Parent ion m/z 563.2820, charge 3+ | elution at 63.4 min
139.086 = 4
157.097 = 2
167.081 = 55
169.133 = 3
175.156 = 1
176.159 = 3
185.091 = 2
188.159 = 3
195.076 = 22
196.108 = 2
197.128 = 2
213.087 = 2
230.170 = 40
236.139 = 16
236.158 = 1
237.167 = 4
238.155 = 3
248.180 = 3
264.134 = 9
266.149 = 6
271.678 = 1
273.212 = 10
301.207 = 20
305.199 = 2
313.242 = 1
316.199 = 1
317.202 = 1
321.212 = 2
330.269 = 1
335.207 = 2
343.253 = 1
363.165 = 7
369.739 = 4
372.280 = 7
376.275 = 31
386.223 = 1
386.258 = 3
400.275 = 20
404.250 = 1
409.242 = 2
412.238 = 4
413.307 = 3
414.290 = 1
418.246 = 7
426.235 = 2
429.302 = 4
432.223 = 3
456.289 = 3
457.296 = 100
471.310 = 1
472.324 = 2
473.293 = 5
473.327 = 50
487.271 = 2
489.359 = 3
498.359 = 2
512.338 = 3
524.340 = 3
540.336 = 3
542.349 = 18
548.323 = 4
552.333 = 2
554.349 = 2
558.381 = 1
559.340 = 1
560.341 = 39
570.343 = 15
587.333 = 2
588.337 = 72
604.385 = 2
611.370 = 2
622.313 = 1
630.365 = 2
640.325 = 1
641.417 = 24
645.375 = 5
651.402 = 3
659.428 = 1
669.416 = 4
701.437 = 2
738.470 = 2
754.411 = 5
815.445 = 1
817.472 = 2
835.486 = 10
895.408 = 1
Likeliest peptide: [TMT6plex]-AVGMPS[Phospho]PVS[Phospho]PK[TMT6plex] (confidence 99%)
Modifications: a TMT 6/10/11-plex tag on the N-terminus, phosphorylation on S6, phosphorylation on S9 and a TMT 6/10/11-plex tag on K11
Molecular formula: C63[13C]8H122N14[15N]2O24P2S
Mass error: +1.1 ppm
Bonds covered: 7 of 10
Neutral mass: 1686.824 Da
Residues whose order the peaks leave open: P5-V8
Peaks accounted for: [(376.275, "y1 +K[TMT6plex]"), (473.327, "y2 +P"), (237.167, "y2^2+"), (640.325, "y3 +S[Phospho]"), (301.207, "b1 +[TMT6plex]-A"), (400.275, "b2 +V"), (457.296, "b3 +G"), (588.337, "b4 +M"), (542.349, "y3-98"), (622.313, "y3-18"), (271.678, "y3-98^2+"), (641.417, "y4-98"), (321.212, "y4-98^2+"), (738.470, "y5-98"), (369.739, "y5-98^2+"), (754.411, "b6-98"), (273.212, "a1"), (372.280, "a2"), (429.302, "a3"), (560.341, "a4"), (157.097, "int. VG"), (169.133, "int. PV-28"), (197.128, "int. PV"), (230.170, "tag ion")]

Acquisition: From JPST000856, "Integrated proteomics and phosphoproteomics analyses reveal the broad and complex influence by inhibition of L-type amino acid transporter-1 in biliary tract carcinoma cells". The sample was taken from Homo sapiens. Sample conditions: strain: KKU-100; material: biliary tract cancer cells; extract: IMAC phosphopeptide enrichment. Enzymatic digestion was performed using trypsin. Analysis was carried out on Q Exactive.